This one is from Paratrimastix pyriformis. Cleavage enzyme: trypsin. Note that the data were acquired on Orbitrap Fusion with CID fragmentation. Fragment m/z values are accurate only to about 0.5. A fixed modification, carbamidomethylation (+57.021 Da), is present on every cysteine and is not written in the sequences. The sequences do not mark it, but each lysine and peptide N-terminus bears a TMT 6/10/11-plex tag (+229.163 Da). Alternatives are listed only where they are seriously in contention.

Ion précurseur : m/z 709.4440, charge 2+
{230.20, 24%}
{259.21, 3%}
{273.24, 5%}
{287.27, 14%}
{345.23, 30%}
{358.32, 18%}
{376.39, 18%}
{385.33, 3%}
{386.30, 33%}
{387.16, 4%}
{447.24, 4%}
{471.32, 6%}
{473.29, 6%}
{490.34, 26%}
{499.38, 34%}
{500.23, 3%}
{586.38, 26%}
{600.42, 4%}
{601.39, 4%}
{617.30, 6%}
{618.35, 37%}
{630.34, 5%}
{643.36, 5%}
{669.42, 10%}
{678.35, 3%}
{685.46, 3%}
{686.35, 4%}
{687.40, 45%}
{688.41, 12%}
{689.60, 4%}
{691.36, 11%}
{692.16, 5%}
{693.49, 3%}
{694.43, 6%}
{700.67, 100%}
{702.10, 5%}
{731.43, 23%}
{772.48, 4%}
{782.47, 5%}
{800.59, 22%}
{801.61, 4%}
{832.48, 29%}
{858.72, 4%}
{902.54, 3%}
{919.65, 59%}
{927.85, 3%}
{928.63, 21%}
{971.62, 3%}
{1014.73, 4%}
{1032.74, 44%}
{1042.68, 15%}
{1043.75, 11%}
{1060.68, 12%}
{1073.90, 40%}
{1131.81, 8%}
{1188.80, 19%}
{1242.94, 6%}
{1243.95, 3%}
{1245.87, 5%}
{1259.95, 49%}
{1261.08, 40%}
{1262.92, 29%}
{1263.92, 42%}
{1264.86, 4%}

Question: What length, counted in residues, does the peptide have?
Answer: A total of 9 residues.

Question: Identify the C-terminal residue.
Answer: K = lysine.

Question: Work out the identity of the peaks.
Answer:
ion	m/z
a1	259.21
b1	287.27
a2 or y1-H2O	358.32
y1	376.39
b2	386.30
b2+i	387.16
a3	471.32
y2-NH3	473.29
y2	490.34
b3	499.38
b3+i	500.23
b4	586.38
y3-H2O	600.42
y3-NH3	601.39
y3	618.35
b5-H2O	669.42
b5	687.40
b5+i	688.41
p-H2O^2	700.67
y4	731.43
b6-H2O	782.47
b6	800.59
b6+i	801.61
y5	832.48
y6-NH3	902.54
y6	919.65
b7	928.63
y7	1032.74
b8	1042.68
b8+i	1043.75
y8	1131.81

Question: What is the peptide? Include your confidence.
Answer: GVLSTLQNK
Confidence: 99%

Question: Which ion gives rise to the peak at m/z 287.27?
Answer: The ion at m/z 287.27 is b1, corresponding to the first residue (G), charge 1+.

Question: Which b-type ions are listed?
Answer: b1, b2, b3, b4, b5, b6, b7 and b8.

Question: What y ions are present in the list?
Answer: y1, y2, y3, y4, y5, y6, y7 and y8.